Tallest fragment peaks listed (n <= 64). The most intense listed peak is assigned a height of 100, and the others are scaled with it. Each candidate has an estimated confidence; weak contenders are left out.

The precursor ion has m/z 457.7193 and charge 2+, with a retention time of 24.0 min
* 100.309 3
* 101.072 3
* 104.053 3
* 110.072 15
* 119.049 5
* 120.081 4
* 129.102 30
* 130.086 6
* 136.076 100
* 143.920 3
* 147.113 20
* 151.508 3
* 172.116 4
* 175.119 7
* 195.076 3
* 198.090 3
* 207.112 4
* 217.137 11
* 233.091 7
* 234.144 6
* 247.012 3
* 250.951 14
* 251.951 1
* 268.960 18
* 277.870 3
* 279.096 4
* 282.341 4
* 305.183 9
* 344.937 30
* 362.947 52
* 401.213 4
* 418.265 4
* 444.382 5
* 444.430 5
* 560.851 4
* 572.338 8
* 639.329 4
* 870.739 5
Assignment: YDAM[+15.9949]IASK (0.99)
Calculated mass: 913.4215 Da
Matched intensity: 46%
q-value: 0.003
Labelled peaks: 147.113 (y1); 234.144 (y2); 305.183 (y3); 418.265 (y4); 279.096 (b2); 129.102 (y1-H2O); 130.086 (y1-NH3); 572.338 (y6-CH4SO); 104.053 (imm M); 136.076 (imm Y)

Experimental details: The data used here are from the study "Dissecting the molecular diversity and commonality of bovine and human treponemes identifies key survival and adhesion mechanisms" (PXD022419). Experimental condition: material: cell pellet. Digestion was done with trypsin. Which instrument? Q Exactive.